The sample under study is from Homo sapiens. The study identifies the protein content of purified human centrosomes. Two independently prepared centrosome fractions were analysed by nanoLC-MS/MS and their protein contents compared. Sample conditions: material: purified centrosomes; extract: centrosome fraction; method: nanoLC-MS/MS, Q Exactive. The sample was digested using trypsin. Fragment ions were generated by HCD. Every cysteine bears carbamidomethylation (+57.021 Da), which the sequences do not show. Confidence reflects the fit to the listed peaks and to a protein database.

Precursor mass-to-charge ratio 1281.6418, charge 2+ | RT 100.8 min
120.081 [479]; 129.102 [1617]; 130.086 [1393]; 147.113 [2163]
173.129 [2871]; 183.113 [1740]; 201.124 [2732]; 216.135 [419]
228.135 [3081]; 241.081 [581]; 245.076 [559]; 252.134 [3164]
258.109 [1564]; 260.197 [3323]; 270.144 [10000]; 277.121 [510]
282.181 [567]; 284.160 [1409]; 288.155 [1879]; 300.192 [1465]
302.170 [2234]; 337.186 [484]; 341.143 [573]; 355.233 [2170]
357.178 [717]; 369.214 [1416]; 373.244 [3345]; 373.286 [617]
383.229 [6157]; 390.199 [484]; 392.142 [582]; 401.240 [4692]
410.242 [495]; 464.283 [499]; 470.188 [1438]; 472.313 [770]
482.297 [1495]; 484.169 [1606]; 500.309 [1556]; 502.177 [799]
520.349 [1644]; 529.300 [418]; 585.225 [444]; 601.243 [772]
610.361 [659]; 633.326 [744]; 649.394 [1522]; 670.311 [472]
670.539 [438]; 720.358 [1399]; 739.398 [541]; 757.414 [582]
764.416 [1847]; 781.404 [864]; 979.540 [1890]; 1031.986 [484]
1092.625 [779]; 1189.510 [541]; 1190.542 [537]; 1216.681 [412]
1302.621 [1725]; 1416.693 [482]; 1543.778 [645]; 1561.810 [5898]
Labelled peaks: 270.144 is b3-H2O | 383.229 is b4-H2O | 1561.810 is y13 | 401.240 is b4 | 373.244 is a4 | 260.197 is y2 | 228.135 is internal VQ | 173.129 is a2 | 201.124 is b2 | 302.170 is internal TSI | 147.113 is y1 | 979.540 is y8 | 288.155 is b3 | 764.416 is y6 | 183.113 is b2-H2O | 520.349 is y4 | 129.102 is y1-H2O | 258.109 is internal QE | 500.309 is b5 | 649.394 is y5 | 482.297 is b5-H2O | 300.192 is internal SIV | 470.188 is internal PNEE | 284.160 is internal TSI-H2O | 130.086 is y1-NH3 | 781.404 is y13 2+ | 502.177 is internal QEED | 1092.625 is y9 | 472.313 is a5 | 357.178 is internal VQE | 610.361 is b6-H2O | 1543.778 is y13-H2O | 373.286 is y3 | 392.142 is internal DEF | 757.414 is b7 | 341.143 is internal PNE | 282.181 is internal SIV-H2O | 245.076 is internal ED | 739.398 is b7-H2O | 1031.986 is y17 2+ | 120.081 is imm. F | 216.135 is internal SK
Best match: VTSIVQEEDPNEELSKDEFILK
How sure: 99%
Precursor mass error: -2.3 ppm
Cleavages seen: 14 of 21
Source protein: Centrosomal protein of 152 kDa (CEP152, O94986)
Residues: 524-545
Protein's organism: Homo sapiens